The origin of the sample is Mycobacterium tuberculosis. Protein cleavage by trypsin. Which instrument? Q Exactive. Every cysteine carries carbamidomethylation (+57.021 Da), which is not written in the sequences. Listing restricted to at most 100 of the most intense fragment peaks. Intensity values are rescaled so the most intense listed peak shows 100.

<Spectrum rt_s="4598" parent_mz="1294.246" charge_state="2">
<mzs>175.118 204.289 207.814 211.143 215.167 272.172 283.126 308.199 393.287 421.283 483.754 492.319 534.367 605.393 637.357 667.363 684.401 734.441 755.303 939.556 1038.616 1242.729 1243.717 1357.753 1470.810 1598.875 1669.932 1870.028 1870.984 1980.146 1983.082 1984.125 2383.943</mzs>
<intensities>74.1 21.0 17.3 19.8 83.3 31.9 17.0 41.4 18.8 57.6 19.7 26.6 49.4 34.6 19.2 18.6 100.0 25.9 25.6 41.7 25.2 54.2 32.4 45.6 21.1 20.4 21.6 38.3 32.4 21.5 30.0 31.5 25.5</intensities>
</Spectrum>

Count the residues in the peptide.
Residues: 25.

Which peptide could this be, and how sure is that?
LAPPLIIAEAQLDGFVAALPAILDR
ID confidence: 99%
Other possibilities: none

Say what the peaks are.
175.118,y(1)
684.401,y(6)
939.556,y(9)
1038.616,y(10)
1242.729,y(12)
1357.753,y(13)
1470.810,y(14)
1598.875,y(15)
1669.932,y(16)
1870.028,y(18)
1983.082,y(19)
492.319,b(5)
605.393,b(6)
1984.125,b(20)-NH3
211.143,int PL
534.367,int PPLII

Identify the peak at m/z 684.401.
For m/z 684.401, the assignment is y(6): the last 6 residues (PAILDR), charge 1+.

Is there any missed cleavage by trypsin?
No missed sites.